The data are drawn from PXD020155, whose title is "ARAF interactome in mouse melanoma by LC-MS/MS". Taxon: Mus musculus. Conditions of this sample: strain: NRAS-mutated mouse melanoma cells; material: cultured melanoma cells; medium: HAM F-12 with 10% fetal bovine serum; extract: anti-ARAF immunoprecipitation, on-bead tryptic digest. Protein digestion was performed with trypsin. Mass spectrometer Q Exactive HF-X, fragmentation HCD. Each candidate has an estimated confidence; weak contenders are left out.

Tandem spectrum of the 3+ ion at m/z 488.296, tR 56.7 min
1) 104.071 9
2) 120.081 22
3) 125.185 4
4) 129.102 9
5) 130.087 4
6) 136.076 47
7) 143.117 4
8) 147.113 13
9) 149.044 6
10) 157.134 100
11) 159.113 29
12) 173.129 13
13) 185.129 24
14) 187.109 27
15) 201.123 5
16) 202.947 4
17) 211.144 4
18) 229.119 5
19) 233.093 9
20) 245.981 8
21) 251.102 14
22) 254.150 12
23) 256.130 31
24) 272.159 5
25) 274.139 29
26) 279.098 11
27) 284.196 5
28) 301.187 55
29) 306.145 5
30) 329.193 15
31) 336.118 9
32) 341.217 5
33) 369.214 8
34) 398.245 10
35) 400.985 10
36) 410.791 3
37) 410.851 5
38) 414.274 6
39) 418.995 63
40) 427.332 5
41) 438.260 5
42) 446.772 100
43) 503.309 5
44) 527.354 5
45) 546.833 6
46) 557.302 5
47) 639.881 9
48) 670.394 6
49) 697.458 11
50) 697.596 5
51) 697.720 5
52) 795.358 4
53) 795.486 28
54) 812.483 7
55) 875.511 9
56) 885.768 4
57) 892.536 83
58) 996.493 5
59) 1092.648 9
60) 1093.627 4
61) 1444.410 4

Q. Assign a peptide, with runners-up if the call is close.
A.
1. AISVSLPPLRQPGK, 0.99

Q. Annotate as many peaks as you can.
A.
- y1-H2O, 129.10
- y1-NH3, 130.09
- y1, 147.11
- a2, 157.13
- int(IS-CO), 173.13
- b2, 185.13
- y2-NH3, 187.11
- int(IS), 201.12
- int(LP), 211.14
- b3-H2O, 254.15
- int(SVS-H2O), 256.13
- b3, 272.16
- int(SVS), 274.14
- y3, 301.19
- y7(2+), 398.25
- y8-NH3(2+), 438.26
- y8(2+), 446.77
- y9(2+), 503.31
- y10(2+), 546.83
- y12(2+), 639.88
- y7, 795.49
- y8-NH3, 875.51
- y8, 892.54
- y10, 1092.65

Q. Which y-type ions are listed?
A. y1, y3, y7, y8, y9, y10 and y12.